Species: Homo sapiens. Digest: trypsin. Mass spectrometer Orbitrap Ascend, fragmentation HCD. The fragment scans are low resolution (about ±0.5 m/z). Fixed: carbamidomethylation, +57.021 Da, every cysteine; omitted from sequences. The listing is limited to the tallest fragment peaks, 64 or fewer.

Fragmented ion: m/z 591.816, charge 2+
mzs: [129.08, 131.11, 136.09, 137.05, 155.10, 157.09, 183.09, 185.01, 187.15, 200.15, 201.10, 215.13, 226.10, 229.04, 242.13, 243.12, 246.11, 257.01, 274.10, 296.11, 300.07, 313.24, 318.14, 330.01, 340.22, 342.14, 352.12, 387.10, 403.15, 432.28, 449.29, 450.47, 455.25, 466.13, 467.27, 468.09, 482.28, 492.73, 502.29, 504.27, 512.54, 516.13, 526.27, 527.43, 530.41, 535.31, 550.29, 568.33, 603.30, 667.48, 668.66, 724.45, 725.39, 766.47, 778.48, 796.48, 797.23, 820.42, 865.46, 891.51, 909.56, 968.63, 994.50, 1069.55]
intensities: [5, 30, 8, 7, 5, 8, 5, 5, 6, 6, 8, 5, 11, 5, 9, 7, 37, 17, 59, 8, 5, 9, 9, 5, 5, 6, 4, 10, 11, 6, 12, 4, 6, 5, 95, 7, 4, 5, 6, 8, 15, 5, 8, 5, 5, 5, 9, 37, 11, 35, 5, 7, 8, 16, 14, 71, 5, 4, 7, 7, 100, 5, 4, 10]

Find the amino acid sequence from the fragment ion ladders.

The precursor at m/z 591.816, charge 2+, has a neutral mass of 1181.617 Da.

y ions read from the C-terminal end; the starting point is water plus a proton (19.018):
y 155.10: +136.08 = residues not identified by this step
y 242.13: +87.03 = S
y 467.27: +225.14 = a gap consistent with K/Q + P
y 568.33: +101.06 = T
y 667.48: +99.15 = V
y 796.48: +129.00 = E
y 909.56: +113.08 = L/I
y 1069.55: +159.99 = C(+57.02)
From the last y ion to the intact peptide (MH+): 113.07 = L/I

Starting from a proton (1.007), the b series reads from the N-terminus:
b2 274.10: +273.09 = a gap consistent with C(+57.02) + L/I, or S + W
b3 387.10: +113.00 = L/I
b4 516.13: +129.03 = E

Together the steps give LCLEVT(225.14 Da)S(136.08 Da), with each open stretch written as its mass. L = Leu or Ile.

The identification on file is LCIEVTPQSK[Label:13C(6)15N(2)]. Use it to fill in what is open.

Gap 225.14 -> PQ (225.111)
Gap 136.08 -> K[Label:13C(6)15N(2)] (136.109)
Peptide mass: 1181.621 Da (calculated).

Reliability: 99%
Peak identities: 155.10 y1, 242.13 y2, 246.11 a2, 274.10 b2, 352.12 y3-H2O, 387.10 b3, 449.29 y4-H2O, 450.47 y4-H2O iso1, 455.25 y8 2+, 467.27 y4, 468.09 y4 iso1, 516.13 b4, 535.31 y9 2+, 550.29 y5-H2O, 568.33 y5, 667.48 y6, 668.66 y6 iso1, 778.48 y7-H2O, 796.48 y7, 891.51 y8-H2O, 909.56 y8, 1069.55 y9